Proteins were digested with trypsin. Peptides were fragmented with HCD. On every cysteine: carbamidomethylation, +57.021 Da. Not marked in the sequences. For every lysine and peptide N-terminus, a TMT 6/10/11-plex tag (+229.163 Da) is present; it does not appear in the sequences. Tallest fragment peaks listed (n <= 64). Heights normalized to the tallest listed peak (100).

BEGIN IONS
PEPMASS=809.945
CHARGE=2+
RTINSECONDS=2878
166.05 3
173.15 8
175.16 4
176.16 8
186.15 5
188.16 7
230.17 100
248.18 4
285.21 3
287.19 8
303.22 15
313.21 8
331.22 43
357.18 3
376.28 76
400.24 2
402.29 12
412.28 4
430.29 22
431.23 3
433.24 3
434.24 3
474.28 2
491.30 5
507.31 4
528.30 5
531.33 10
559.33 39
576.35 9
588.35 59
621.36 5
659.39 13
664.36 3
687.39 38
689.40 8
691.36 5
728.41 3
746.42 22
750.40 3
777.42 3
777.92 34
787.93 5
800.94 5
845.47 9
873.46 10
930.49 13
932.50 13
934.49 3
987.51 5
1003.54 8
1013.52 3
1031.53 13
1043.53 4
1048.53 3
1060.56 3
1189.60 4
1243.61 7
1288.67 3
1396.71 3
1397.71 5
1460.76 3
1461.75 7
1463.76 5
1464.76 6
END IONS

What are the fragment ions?
230.17,whole tag
303.22,a1
331.22,b1
357.18,internal VEQ
376.28,y1
402.29,a2
412.28,b2-H2O
430.29,b2
474.28,y2-NH3
491.30,y2
531.33,a3
559.33,b3
588.35,y3
659.39,a4
687.39,b4
689.40,y4
728.41,y5-H2O
746.42,y5
800.94,precursor-H2O²⁺
845.47,a5
873.46,b5
930.49,b6
932.50,y6
1003.54,a7
1013.52,b7-H2O
1031.53,b7
1043.53,y7-NH3
1060.56,y7
1189.60,y8
1243.61,b9
1288.67,y9

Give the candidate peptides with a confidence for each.
#1 TVEQWGTPDK 99%

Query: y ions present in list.
y1, y2, y3, y4, y5, y6, y7, y8 and y9.

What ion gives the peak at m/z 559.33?
Ion: b3. m/z: 559.33. Corresponds to the first 3 residues (TVE), charge 1+.

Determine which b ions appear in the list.
b1, b2, b3, b4, b5, b6, b7 and b9.